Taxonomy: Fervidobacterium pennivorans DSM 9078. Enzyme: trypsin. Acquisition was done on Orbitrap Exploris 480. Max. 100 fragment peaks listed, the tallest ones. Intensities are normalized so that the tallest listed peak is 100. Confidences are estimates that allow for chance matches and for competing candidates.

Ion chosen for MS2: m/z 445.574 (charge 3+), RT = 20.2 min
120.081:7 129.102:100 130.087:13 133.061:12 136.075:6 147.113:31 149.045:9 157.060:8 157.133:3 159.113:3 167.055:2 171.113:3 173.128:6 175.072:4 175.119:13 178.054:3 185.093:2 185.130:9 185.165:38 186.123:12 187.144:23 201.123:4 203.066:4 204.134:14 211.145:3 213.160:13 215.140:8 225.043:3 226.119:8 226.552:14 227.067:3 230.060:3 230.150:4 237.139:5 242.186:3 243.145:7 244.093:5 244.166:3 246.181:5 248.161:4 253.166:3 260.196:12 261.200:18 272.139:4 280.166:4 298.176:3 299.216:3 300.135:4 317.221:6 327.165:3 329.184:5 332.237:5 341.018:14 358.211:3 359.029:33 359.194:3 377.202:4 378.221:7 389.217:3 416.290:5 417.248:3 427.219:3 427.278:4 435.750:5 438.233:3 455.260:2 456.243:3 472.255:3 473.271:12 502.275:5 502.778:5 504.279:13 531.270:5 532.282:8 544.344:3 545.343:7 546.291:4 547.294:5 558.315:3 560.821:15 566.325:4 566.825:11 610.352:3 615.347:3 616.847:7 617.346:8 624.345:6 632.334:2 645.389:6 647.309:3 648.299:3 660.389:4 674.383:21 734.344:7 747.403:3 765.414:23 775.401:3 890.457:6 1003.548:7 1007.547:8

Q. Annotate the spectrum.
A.
  120.081 imm F
  129.102 y1-18
  130.087 y1-17
  147.113 y1
  175.072 a2
  203.066 b2
  230.150 y2-18
  237.139 y4^2
  248.161 y2
  358.211 y3-18
  359.194 y3-17
  378.221 y9^3
  455.260 y4-18
  456.243 y4-17
  472.255 b4
  473.271 y4
  558.315 y9-17^2
  566.825 y9^2
  624.345 y10^2
  734.344 b6

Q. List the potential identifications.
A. SDIRFDKPQTK
Certainty: very high, 99%